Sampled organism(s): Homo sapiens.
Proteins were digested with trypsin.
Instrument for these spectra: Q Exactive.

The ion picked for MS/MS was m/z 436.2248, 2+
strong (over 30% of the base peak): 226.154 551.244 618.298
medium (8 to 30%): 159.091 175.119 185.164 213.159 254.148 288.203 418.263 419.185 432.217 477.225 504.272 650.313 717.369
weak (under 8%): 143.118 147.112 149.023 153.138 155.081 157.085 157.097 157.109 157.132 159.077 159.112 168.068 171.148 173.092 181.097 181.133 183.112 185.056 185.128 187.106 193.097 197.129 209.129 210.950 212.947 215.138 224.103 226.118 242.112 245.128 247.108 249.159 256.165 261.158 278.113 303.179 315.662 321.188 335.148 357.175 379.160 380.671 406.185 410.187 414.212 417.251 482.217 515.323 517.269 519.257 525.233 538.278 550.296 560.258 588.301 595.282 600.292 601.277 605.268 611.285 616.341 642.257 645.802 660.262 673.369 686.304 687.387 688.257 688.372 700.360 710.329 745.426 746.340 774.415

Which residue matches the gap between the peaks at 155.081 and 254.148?
The residue mass of valine (V) is 99.068, which matches the gap of 99.067.

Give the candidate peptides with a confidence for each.
[+57.0215]-PVWGGGNK
Conf.: 0.85
Competing matches: other (confidence 0.15)

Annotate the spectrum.
  147.112 y1
  155.081 b1
  159.091 imm(W)
  226.154 a2
  254.148 b2
  261.158 y2
  432.217 y5
  601.277 y6-NH3
  611.285 b6
  618.298 y6
  717.369 y7

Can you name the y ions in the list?
y1, y2, y5, y6 and y7.

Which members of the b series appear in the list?
b1, b2 and b6.

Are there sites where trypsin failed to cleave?
It has none.